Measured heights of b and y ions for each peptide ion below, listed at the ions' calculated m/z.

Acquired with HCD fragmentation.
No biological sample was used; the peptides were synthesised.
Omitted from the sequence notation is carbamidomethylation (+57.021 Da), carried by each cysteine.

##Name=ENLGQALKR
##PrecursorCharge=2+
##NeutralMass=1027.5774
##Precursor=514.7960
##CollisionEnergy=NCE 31
m/e          INTENSITY    ion
--------------------------------------
175.119      0.209        y1
244.093      0.436        b2
303.214      0.119        y2
308.200      0.023        y5^2
336.711      0.125        y6^2
357.177      0.051        b3
393.253      0.260        y7^2
414.198      0.019        b4
416.298      0.144        y3
450.275      0.125        y8^2
487.335      0.378        y4
542.257      0.010        b5
613.294      0.010        b6
615.394      0.208        y5
672.415      1.000        y6
785.499      0.369        y7
854.473      0.004        b8
899.542      0.021        y8

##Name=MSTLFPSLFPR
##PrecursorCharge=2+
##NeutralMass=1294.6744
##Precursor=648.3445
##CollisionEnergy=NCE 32
m/e          INTENSITY    ion
--------------------------------------
175.119      0.009        y1
219.080      0.037        b2
272.172      0.043        y2
320.127      0.073        b3
358.708      0.074        y6^2
419.240      0.030        y3
432.242      0.037        y7^2
433.212      0.027        b4
532.324      0.016        y4
580.280      0.007        b5
619.356      0.046        y5
677.333      0.002        b6
716.409      1.000        y6
863.477      0.382        y7
976.561      0.091        y8
1077.609     0.060        y9
1164.641     0.048        y10

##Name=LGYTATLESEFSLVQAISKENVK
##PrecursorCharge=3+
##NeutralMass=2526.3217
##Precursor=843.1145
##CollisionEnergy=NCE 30
m/e          INTENSITY    ion
--------------------------------------
147.113      0.192        y1
171.113      0.180        b2
246.181      0.083        y2
334.176      0.376        b3
360.224      0.122        y3
435.224      0.225        b4
489.267      0.219        y4
506.261      0.176        b5
558.325      0.119        y10^2
607.309      0.085        b6
614.867      0.050        y11^2
617.362      0.137        y5
658.383      0.112        y12^2
704.394      0.649        y6
720.393      0.073        b7
731.917      0.208        y13^2
796.438      0.110        y14^2
817.478      0.252        y7
839.954      0.548        y15^2
888.515      0.510        y8
904.475      0.898        y16^2
961.017      0.601        y17^2
1011.541     1.000        y18^2
1016.573     0.566        y9
1047.060     0.828        y19^2
1097.584     0.667        y20^2
1115.642     0.480        y10
1179.115     0.069        y21^2
1207.626     0.158        y22^2
1228.726     0.151        y11
1315.758     0.292        y12
1462.826     0.141        y13